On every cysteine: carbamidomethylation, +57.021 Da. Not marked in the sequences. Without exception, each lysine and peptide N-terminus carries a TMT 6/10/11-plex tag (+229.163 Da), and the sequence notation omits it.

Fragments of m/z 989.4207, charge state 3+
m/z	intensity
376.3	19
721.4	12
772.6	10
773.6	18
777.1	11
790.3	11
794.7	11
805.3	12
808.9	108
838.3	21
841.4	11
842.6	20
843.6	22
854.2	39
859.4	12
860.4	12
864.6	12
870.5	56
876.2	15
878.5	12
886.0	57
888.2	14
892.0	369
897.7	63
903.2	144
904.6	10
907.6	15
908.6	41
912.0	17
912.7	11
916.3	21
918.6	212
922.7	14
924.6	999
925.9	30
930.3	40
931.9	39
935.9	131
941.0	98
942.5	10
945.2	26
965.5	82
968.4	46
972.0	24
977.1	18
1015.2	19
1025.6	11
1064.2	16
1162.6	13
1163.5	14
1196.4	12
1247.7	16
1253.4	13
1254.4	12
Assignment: SAASPVVSSM(ox)PERAS(ph)ES(ph)S(ph)SEEK (55%) / SAASPVVSSM(ox)PERAS(ph)ES(ph)SS(ph)EEK (15%) / SAASPVVSSM(ox)PERAS(ph)ESS(ph)S(ph)EEK (10%) / SAASPVVSSM(ox)PERASES(ph)S(ph)S(ph)EEK (5%) / other (15%)
Too few site-determining ions to place the modification firmly.
From protein: Protein SON (SON, P18583); Taxon: Homo sapiens
Marked peaks (best match):
376.3	19	?
721.4	12	?
772.6	10	?
773.6	18	?
777.1	11	?
790.3	11	?
794.7	11	?
805.3	12	?
808.9	108	b14++
838.3	21	?
841.4	11	?
842.6	20	?
843.6	22	?
854.2	39	?
859.4	12	?
860.4	12	?
864.6	12	?
870.5	56	y5-H2O
876.2	15	?
878.5	12	?
886.0	57	?
888.2	14	?
892.0	369	b15++
897.7	63	?
903.2	144	y12++
904.6	10	?
907.6	15	?
908.6	41	?
912.0	17	?
912.7	11	?
916.3	21	?
918.6	212	?
922.7	14	?
924.6	999	?
925.9	30	?
930.3	40	?
931.9	39	?
935.9	131	?
941.0	98	?
942.5	10	?
945.2	26	?
965.5	82	?
968.4	46	?
972.0	24	?
977.1	18	?
1015.2	19	?
1025.6	11	?
1064.2	16	?
1162.6	13	?
1163.5	14	?
1196.4	12	?
1247.7	16	?
1253.4	13	?
1254.4	12	?

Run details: Organism of origin: Homo sapiens. Experimental condition: strain: HEK293T; material: cells; extract: phosphopeptide enrichment (Fe-NTA); fraction: 3. The digesting enzyme was trypsin. Instrument used: Orbitrap Fusion Lumos. Fragmentation used: CID. The fragment scans are low resolution (about ±0.5 m/z).